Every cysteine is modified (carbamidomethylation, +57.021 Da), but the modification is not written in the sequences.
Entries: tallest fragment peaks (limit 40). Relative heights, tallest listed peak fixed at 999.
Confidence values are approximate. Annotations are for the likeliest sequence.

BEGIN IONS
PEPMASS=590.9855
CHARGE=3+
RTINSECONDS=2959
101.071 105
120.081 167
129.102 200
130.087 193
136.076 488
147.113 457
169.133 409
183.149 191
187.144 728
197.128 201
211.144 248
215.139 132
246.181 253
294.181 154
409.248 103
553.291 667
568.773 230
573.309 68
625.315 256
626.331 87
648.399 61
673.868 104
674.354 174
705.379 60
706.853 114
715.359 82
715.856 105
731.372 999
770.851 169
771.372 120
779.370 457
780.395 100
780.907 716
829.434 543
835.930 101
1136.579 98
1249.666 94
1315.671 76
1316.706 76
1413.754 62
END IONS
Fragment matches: 731.372 y12++, 780.907 y13++, 553.291 y14+++, 829.434 y14++, 136.076 imm Y, 147.113 y1, 169.133 PV-CO internal, 625.315 b11++, 246.181 y2, 211.144 b2, 197.128 PV internal, 129.102 y1-H2O, 130.087 y1-NH3, 183.149 a2, 120.081 imm F, 409.248 y3
Peptide matches:
#1 LPVN(deam)GFRSYVDLYVK, almost certain, 99%
Modified residues: deamidation on N4 | Formula: C84H127N19O23 | Calculated monoisotopic mass: 1769.9352 Da | Matched intensity: 63% | Bond coverage: 7 of 14 | Organism: Homo sapiens | Observed mass: 1769.935 Da

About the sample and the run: The sample under study is from Homo sapiens. The protein sample was treated with trypsin for digestion. The peptide ions were fragmented by HCD.